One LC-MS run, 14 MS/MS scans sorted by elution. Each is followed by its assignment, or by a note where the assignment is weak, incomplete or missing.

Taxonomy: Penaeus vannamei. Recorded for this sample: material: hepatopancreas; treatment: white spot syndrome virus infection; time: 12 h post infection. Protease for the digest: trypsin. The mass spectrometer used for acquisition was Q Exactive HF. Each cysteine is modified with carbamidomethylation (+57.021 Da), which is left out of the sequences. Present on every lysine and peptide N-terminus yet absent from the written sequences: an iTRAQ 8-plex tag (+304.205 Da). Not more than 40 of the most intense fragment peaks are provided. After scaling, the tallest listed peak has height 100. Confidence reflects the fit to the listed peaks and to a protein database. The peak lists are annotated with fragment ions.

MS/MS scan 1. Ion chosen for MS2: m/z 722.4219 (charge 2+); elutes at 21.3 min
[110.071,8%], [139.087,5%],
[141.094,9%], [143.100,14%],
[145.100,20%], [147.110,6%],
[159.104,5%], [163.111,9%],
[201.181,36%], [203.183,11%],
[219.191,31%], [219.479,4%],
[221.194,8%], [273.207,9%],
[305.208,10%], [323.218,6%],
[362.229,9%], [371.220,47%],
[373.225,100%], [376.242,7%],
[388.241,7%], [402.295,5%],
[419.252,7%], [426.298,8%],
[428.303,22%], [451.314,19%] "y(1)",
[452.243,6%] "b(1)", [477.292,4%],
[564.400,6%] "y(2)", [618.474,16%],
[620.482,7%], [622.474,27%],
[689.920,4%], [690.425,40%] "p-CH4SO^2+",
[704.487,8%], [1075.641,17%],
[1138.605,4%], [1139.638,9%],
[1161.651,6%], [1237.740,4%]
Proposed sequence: M[Oxidation]QGAATIK
Probability: 90%
Molecular formula: C48[13C]14H110N16[15N]2O18S | Monoisotopic mass: 1442.8377 Da | Backbone bonds with an ion: 3 of 7

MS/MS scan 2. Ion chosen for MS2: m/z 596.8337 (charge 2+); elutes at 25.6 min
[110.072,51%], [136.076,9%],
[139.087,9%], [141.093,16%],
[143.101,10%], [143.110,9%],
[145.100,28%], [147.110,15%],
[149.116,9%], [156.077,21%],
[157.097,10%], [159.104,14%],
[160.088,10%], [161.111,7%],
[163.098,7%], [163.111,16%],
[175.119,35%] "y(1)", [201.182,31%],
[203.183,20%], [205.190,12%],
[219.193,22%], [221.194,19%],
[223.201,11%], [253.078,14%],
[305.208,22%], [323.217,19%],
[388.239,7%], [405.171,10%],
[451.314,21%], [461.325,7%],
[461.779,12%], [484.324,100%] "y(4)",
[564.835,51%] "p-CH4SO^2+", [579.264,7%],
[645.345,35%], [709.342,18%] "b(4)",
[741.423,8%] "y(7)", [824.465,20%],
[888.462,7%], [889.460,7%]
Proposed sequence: M[Oxidation]AADPVLR
Probability: 90%
Molecular formula: C44[13C]7H89N14[15N]O15S | Monoisotopic mass: 1191.6588 Da | Backbone bonds with an ion: 3 of 7

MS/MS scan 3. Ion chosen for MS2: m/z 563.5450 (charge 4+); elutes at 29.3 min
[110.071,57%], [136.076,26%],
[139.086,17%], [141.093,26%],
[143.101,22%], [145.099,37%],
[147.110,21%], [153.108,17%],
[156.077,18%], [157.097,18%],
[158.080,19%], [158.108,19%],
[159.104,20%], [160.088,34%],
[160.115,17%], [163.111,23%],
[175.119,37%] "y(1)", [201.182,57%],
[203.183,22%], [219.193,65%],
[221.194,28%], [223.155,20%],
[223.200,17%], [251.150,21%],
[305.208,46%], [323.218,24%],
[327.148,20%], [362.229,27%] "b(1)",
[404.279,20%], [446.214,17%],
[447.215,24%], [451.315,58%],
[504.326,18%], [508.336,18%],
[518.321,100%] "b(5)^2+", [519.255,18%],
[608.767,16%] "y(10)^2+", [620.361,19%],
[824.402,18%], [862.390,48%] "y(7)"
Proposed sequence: GPSGKPPCPMDCAIR
Probability: 90%
Molecular formula: C81[13C]14H159N27[15N]2O27S3 | Monoisotopic mass: 2250.1533 Da | Backbone bonds with an ion: 4 of 14

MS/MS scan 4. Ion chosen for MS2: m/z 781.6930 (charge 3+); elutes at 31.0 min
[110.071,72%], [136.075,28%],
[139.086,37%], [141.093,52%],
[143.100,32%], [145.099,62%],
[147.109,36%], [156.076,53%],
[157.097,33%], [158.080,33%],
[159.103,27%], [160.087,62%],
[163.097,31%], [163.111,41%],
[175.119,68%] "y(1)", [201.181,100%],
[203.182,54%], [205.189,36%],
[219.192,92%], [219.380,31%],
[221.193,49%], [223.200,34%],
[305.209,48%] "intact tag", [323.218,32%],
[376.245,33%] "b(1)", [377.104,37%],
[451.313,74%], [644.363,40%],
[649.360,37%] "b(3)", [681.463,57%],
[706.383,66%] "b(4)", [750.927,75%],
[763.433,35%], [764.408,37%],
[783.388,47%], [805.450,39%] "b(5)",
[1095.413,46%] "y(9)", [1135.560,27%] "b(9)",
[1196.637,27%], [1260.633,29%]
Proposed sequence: ACLGVSGEGLSNENCNSDR
Probability: 90%
Molecular formula: C84[13C]7H151N30[15N]O37S2 | Monoisotopic mass: 2342.0534 Da | Backbone bonds with an ion: 7 of 18

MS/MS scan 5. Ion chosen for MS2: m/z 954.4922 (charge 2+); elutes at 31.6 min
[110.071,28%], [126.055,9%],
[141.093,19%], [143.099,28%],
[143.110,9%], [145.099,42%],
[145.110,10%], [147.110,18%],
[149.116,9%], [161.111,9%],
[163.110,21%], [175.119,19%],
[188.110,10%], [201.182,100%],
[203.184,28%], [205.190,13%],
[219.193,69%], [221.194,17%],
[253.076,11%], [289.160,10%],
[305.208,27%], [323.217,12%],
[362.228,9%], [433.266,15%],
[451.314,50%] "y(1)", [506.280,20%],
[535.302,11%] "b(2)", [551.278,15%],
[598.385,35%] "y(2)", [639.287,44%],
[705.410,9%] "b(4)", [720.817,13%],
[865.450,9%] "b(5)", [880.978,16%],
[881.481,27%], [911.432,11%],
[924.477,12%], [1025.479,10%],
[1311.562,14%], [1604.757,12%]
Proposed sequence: TEGLCGNCNFK
Probability: 90%
Molecular formula: C66[13C]14H130N22[15N]2O25S2 | Monoisotopic mass: 1906.9491 Da | Backbone bonds with an ion: 5 of 10

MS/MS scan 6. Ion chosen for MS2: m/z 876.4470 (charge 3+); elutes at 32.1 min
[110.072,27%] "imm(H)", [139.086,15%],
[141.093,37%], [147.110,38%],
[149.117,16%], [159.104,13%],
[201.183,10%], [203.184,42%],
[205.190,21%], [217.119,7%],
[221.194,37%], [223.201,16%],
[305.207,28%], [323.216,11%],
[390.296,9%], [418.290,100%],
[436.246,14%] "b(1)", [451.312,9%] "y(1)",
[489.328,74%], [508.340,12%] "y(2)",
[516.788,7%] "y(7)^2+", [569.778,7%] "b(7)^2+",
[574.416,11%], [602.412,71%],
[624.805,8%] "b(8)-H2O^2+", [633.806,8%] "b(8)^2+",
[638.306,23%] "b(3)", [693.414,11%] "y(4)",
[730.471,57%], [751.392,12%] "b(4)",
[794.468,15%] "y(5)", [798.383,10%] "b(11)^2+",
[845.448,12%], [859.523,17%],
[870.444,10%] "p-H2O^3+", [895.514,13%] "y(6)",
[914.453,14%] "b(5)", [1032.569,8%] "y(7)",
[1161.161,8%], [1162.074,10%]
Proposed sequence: MSDIYHSQLTDHTTGQGK
Probability: 99%
Molecular formula: C98[13C]14H179N31[15N]2O37S | Monoisotopic mass: 2626.3271 Da | Backbone bonds with an ion: 12 of 17

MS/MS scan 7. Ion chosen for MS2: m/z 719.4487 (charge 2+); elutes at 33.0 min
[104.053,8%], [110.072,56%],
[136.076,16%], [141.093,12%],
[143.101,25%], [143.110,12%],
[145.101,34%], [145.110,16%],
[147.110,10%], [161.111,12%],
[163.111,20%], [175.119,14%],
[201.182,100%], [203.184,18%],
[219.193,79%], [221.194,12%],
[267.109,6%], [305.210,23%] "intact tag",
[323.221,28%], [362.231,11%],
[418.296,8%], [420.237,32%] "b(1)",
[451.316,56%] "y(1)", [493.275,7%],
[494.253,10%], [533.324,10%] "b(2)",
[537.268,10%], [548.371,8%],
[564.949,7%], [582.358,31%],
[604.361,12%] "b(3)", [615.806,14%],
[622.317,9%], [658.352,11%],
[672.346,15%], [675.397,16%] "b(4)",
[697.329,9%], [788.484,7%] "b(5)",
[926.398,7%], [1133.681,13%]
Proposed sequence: DLAAIQAK
Probability: 99%
Molecular formula: C50[13C]14H112N16[15N]2O18 | Monoisotopic mass: 1436.8812 Da | Backbone bonds with an ion: 6 of 7

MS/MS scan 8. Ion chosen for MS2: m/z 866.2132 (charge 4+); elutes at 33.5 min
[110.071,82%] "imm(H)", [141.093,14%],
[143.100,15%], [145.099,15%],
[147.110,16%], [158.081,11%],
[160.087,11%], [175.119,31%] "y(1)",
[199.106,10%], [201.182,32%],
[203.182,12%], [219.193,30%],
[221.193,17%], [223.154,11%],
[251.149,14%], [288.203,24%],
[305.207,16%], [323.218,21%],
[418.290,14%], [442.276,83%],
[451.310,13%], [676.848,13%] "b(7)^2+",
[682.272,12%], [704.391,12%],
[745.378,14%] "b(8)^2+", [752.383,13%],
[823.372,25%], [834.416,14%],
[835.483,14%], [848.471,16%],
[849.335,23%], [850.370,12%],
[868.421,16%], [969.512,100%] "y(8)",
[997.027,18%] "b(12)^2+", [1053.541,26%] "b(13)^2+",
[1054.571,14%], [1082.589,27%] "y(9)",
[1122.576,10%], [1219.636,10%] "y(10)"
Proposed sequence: GCGPEKDHVYLQLHHLPQEQLAQR
Probability: 90%
Molecular formula: C138[13C]14H241N45[15N]2O43S | Monoisotopic mass: 3460.8247 Da | Backbone bonds with an ion: 8 of 23

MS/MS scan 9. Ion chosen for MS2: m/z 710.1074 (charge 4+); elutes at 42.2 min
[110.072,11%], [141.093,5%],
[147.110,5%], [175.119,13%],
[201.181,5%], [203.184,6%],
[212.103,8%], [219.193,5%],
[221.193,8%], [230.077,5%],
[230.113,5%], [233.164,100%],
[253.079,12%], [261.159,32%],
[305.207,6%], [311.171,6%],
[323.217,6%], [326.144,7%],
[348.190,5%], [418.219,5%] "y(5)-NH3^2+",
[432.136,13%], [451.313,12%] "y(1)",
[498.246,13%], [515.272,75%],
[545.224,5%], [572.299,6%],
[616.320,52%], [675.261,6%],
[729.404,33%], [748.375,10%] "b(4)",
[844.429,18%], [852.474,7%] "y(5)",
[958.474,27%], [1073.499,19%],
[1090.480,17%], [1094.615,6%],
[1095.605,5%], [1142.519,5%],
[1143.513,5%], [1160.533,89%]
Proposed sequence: GEEQFTSAFDVQENVGSEQK
Probability: 60%
Other candidates: something else [40%]

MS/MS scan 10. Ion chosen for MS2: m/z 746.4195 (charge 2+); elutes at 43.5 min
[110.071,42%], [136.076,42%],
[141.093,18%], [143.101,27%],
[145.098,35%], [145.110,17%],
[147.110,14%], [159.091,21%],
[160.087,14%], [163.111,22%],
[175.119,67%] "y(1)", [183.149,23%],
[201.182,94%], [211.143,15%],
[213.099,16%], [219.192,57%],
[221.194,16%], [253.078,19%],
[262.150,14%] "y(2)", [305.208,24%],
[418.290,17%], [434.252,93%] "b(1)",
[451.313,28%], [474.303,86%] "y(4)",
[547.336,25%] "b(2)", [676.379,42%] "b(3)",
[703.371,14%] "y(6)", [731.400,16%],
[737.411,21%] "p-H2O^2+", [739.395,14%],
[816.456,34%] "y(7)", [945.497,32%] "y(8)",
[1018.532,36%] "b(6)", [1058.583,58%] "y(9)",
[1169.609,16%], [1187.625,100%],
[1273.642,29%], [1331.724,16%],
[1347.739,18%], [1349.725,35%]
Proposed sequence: ELEINDLVSR
Probability: 99%
Molecular formula: C57[13C]7H110N17[15N]O22 | Monoisotopic mass: 1490.8247 Da | Backbone bonds with an ion: 7 of 9

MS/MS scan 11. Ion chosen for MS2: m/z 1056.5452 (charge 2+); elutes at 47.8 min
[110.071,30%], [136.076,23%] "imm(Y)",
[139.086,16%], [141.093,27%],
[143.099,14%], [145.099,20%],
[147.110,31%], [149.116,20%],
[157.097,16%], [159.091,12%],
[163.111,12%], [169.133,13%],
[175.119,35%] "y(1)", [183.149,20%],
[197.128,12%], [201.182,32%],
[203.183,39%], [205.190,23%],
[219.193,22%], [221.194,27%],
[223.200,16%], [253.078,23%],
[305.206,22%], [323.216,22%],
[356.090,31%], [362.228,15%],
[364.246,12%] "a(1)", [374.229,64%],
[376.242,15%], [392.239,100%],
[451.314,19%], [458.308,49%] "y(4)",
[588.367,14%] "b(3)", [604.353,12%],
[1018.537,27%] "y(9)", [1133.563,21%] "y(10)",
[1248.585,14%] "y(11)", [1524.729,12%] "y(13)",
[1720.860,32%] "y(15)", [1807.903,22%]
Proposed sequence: SPVYIDDTVNMDIAVR
Probability: 90%
Molecular formula: C85[13C]7H150N23[15N]O30S | Monoisotopic mass: 2111.0876 Da | Backbone bonds with an ion: 7 of 15

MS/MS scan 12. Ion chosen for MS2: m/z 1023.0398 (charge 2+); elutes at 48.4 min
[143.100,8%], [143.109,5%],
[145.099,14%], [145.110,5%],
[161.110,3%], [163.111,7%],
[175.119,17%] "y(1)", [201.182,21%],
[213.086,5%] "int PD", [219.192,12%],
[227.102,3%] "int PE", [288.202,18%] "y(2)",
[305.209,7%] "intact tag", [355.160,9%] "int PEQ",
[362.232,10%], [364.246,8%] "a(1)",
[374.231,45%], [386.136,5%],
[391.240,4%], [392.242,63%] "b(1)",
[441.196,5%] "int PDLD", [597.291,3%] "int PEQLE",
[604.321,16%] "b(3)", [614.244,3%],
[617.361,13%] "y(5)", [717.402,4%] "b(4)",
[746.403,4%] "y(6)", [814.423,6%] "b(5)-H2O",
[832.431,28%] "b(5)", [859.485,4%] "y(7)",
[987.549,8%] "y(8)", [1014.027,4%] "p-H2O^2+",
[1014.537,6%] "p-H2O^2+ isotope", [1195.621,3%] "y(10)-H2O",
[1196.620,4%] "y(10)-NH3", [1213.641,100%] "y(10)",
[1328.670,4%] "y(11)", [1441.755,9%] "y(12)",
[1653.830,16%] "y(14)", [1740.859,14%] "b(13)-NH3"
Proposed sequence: SPDLDPEQLESLELR
Probability: 99%
Molecular formula: C81[13C]7H145N22[15N]O32 | Monoisotopic mass: 2044.0631 Da | Backbone bonds with an ion: 10 of 14

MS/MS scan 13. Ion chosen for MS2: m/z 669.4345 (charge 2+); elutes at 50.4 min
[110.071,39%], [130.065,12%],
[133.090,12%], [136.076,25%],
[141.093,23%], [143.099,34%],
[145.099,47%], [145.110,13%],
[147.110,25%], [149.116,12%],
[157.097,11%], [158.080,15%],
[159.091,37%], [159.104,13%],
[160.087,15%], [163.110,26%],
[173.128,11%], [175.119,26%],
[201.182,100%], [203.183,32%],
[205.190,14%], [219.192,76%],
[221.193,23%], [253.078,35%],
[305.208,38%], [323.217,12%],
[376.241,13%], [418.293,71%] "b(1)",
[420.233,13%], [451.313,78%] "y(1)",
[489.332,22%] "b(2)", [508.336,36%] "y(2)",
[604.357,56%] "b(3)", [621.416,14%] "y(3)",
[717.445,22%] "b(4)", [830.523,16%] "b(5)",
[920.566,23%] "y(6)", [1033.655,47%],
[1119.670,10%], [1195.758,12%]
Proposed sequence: LADLLGK
Probability: 99%
Molecular formula: C47[13C]14H108N14[15N]2O16 | Monoisotopic mass: 1336.8540 Da | Backbone bonds with an ion: 6 of 6

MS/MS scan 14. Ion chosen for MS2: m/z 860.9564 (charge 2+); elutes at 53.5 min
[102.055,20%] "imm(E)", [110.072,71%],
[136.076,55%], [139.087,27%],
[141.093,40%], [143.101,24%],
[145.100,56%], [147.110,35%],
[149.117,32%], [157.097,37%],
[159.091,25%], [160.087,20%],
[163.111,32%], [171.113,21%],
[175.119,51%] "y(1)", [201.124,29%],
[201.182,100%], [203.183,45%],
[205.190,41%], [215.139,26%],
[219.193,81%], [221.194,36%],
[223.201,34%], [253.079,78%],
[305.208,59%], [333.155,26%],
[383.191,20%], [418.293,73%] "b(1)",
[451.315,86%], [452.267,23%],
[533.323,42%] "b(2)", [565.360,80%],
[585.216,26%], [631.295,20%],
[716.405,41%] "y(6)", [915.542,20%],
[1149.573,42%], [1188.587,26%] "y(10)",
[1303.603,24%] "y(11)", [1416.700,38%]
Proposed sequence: LDEVEDVLTNNR
Probability: 90%
Molecular formula: C65[13C]7H121N20[15N]O27 | Monoisotopic mass: 1719.8946 Da | Backbone bonds with an ion: 4 of 11